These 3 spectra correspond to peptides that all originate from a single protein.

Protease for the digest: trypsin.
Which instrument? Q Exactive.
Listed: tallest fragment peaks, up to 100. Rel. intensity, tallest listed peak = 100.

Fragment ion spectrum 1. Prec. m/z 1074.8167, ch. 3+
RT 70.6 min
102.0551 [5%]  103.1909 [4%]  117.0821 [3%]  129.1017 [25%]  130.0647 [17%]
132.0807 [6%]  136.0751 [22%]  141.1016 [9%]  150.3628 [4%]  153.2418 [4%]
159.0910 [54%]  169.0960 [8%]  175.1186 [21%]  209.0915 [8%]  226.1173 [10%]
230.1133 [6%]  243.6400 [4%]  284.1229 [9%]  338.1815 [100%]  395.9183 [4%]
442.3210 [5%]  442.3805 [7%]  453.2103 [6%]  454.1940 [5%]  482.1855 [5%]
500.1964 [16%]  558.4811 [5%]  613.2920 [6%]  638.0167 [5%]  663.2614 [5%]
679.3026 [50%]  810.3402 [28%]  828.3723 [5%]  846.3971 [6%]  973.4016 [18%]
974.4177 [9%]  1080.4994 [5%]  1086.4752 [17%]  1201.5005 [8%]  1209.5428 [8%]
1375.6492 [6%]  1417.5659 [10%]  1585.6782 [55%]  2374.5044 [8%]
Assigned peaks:
y1: 175.12
y2: 338.18
y3: 453.21
y5: 679.30
y6: 810.34
y7: 973.40
y8: 1086.48
y9: 1201.50
y11: 1417.57
y13: 1585.68
b8: 846.40
b10: 1080.50
b11: 1209.54
b2-NH3: 226.12
internal PA-CO: 141.10
internal PA: 169.10
internal PAD: 284.12
internal PADTD: 500.20
imm. E: 102.06
imm. Y: 136.08
imm. W: 159.09
Candidate: NKPSFASNYAEIWEPADTDLYMPEDYR [0.98]

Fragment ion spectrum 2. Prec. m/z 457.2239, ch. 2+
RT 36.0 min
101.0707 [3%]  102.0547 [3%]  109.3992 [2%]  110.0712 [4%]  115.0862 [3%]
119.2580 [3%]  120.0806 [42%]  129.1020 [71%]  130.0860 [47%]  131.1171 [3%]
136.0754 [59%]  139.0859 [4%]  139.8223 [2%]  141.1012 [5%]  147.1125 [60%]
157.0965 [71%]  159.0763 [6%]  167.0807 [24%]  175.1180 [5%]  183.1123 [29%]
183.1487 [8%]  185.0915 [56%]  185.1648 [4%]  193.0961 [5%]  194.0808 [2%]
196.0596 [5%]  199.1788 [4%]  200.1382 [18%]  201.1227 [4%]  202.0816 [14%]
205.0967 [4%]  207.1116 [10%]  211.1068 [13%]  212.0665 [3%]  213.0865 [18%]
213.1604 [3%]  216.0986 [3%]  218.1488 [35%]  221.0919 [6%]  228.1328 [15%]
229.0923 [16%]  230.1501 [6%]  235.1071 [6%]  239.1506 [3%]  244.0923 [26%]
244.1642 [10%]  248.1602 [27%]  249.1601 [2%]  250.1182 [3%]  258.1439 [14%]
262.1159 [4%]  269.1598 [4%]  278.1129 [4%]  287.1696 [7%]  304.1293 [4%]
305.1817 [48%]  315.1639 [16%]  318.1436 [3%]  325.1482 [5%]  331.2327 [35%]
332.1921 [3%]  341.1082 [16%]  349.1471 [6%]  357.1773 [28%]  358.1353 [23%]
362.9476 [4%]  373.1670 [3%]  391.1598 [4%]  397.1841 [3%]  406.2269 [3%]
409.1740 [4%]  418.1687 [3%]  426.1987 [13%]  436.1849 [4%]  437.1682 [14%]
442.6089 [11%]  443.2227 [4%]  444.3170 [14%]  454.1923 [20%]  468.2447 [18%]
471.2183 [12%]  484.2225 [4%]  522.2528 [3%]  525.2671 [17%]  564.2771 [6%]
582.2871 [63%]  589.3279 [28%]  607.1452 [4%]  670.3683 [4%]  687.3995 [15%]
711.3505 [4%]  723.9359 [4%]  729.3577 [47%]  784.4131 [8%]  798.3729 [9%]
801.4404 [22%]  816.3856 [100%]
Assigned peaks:
y1: 147.11
y2: 248.16
y3: 305.18
y4: 468.24
y5: 525.27
y6: 582.29
y7: 729.36
y8: 816.39
b2: 185.09
y1-H2O: 129.10
y1-NH3: 130.09
y2-H2O: 230.15
y3-H2O: 287.17
y6-H2O: 564.28
y7-H2O: 711.35
y8-H2O: 798.37
b2-H2O: 167.08
a2: 157.10
internal GT: 159.08
internal GY-CO: 193.10
internal FG: 205.10
internal SF-CO: 207.11
internal GY: 221.09
internal SF: 235.11
internal FGG: 262.12
internal GGY: 278.11
imm. F: 120.08
imm. Y: 136.08
Candidate: PSFGGYGTK [0.99]

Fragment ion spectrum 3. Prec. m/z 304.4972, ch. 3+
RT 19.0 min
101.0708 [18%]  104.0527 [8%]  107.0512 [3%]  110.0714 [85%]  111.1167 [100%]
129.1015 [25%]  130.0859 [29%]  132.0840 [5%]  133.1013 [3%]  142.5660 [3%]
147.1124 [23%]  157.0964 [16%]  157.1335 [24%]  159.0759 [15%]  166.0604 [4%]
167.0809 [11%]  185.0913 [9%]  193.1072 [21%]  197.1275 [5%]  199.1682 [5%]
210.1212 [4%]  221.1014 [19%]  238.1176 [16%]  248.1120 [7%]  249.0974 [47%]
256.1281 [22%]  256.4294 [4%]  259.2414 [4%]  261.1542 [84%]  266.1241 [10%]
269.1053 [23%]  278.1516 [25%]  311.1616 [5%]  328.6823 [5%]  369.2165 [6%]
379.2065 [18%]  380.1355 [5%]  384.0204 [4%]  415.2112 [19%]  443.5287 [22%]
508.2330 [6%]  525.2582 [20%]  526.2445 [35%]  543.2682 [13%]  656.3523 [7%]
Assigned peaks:
y1: 147.11
y2: 278.15
y3: 415.21
y4: 543.27
y5: 656.35
y5++: 328.68
b2: 185.09
b3: 256.13
y1-H2O: 129.10
y1-NH3: 130.09
y4-H2O: 525.26
y4-NH3: 526.24
b2-H2O: 167.08
b3-H2O: 238.12
a2: 157.10
internal IQH: 379.21
imm. Q: 101.07
imm. M: 104.05
imm. H: 110.07
Candidate: PSAIQHMK [0.99]

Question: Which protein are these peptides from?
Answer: Major surface protein (HMPREF9195_00983, A0AA87NTL4, Treponema medium).

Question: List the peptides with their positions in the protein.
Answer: NKPSFASNYAEIWEPADTDLYMPEDYR (130-156), PSFGGYGTK (159-167), PSAIQHMK (195-202).

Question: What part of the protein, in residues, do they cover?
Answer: The sequence coverage is 44 of 508 residues, equal to 9%.